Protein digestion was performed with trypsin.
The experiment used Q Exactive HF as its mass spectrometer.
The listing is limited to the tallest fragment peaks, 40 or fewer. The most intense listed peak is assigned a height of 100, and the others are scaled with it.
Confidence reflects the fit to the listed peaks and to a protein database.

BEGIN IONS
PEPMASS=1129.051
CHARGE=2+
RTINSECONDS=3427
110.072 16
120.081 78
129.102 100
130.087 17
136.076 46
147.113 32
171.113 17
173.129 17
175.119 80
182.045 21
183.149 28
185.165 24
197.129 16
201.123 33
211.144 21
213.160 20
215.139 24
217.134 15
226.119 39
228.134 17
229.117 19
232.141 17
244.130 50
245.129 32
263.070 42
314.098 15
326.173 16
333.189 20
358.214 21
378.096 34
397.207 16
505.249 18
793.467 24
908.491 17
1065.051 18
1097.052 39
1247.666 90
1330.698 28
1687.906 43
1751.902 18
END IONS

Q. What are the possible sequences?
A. DM(ox)DKPFLM(ox)PIEDVFTITGR, probability 99%

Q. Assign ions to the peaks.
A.
120.081  immonium F
175.119  y1
232.141  y2
263.070  b2
314.098  b3-CH4SO
333.189  y3
358.214  internal-PFL
378.096  b3
505.249  internal-PFLM(ox)
908.491  y8
1097.052  precursor-CH4SO²⁺
1247.666  y11
1330.698  y12-CH4SO
1687.906  y15-CH4SO
1751.902  y15

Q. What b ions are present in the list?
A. b2 and b3.

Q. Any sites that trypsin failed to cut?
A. No missed cleavages.

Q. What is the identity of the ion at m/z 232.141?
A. mz=232.141; ion=y2; description=the last 2 residues (GR), charge 1+